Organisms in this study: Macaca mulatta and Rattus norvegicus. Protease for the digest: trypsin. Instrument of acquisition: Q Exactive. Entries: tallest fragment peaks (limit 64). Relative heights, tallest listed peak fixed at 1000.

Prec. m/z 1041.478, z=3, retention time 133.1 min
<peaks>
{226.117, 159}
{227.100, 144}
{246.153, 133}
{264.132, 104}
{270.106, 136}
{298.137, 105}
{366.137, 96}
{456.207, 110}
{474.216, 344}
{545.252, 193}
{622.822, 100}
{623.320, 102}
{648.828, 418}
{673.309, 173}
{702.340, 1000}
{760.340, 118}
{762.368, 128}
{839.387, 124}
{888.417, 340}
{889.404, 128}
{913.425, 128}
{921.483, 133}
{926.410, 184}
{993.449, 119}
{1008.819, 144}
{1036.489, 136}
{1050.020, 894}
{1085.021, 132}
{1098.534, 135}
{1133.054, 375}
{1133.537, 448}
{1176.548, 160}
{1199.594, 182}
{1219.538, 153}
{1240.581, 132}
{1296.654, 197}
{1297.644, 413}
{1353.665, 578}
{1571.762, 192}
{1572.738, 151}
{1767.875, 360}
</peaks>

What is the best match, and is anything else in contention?
1) SEKEAQSPS(+79.97)PPHPVSMGPPTLWPETEAR: near certain, 99%

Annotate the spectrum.
y_2 +AR at 246.153; y_6 at 702.340; y_7 +W at 888.417; y_10 +PTL at 1199.594; y_11 +P at 1296.654; y_11++ at 648.828; y_12 +G at 1353.665; y_14 +SM at 1571.762; y_16 +PV at 1767.875; y_19++ +PPH at 1050.020; y_20++ +S(+79.97) at 1133.537; b_4 at 474.216; b_5 +A at 545.252; b_6 +Q at 673.309; b_7 +S at 760.340; y_21-H3PO4++ at 1133.054; y_22-H3PO4++ at 1176.548; y_23-H3PO4++ at 1240.581; b_4-H2O at 456.207; b_5-H2O++ at 264.132; b_8-H2O at 839.387; b_9-H3PO4 at 926.410; b_18-H3PO4++ at 913.425; precursor-H3PO4+++ at 1008.819; internal PE at 227.100

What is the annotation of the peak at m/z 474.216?
Ion b_4 is the peak at m/z 474.216: the first 4 residues (SEKE), charge 1+.

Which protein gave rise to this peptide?
Microtubule-associated protein 1A (MAP1A, H9Z8Z8, Macaca mulatta), residues 2077 to 2104.

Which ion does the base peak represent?
At m/z 702.340: y_6, corresponding to the last 6 residues (PETEAR), charge 1+.

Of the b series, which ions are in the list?
b4, b5, b6 and b7.